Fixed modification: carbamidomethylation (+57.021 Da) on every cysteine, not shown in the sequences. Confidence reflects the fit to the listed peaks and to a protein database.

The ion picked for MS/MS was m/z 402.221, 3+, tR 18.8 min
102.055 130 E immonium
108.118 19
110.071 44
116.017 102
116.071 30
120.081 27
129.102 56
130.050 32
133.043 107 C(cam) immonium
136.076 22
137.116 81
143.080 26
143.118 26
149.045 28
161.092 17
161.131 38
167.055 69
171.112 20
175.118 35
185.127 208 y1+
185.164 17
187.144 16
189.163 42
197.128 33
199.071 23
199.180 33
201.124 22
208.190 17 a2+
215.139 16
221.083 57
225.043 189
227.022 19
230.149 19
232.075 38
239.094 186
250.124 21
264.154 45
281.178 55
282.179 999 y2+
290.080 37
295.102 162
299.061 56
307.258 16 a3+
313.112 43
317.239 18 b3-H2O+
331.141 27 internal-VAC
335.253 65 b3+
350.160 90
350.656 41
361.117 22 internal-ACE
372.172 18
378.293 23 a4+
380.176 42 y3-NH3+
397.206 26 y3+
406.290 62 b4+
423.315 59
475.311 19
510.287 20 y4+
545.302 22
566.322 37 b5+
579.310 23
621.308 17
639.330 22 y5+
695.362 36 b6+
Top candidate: K[+8.0142]VVACELDPR[+10.0083]
How sure: almost certain
Mods: a heavy SILAC label on K1 and a heavy SILAC label on R10 | Elemental formula: C38[13C]12H87N9[15N]6O16S | Bond coverage: 7 of 9 | Organism: Homo sapiens | Residues the ladder does not order: K1-V3

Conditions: The sample is from Homo sapiens. Sample conditions: strain: HEK293T; material: nuclear extract pull-down; extract: mononucleosome pull-down, in-gel digest; bait: H2AK119ub1 mononucleosome and unmodified H2A mononucleosome mixed. Digest: trypsin. Setup: Q Exactive, HCD.